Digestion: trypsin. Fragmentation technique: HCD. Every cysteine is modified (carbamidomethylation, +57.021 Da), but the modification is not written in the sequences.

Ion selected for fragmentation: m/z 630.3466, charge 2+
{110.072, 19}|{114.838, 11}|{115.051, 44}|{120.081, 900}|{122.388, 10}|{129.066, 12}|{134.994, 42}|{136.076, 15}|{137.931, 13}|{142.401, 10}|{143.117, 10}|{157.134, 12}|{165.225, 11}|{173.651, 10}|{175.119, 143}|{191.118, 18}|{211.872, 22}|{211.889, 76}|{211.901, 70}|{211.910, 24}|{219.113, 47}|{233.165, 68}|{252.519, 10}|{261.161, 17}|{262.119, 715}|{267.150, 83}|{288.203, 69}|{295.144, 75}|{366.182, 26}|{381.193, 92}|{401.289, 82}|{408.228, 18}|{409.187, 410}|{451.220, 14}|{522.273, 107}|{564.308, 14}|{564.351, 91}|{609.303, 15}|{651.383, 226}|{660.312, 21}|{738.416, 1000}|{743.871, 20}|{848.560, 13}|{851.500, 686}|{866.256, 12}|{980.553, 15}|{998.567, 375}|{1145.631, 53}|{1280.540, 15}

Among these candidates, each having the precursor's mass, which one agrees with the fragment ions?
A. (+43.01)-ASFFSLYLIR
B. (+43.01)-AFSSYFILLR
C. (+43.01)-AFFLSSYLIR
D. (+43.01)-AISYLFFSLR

Select C ((+43.01)-AFFLSSYLIR). Matches among the b and y ions: 6 for A, 7 for B, 14 for C and 4 for D.

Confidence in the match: 0.99
What each peak is:
b1+ 115.051
immonium F 120.081
immonium Y 136.076
y1+ 175.119
internal-FL-CO 233.165
internal-FL 261.161
b2+ 262.119
internal-FF-CO 267.150
y2+ 288.203
internal-FF 295.144
a3+ 381.193
y3+ 401.289
internal-FFL 408.228
b3+ 409.187
internal-LSSY 451.220
b4+ 522.273
y4+ 564.351
b5+ 609.303
y5+ 651.383
y6+ 738.416
y7+ 851.500
y8-H2O+ 980.553
y8+ 998.567
y9+ 1145.631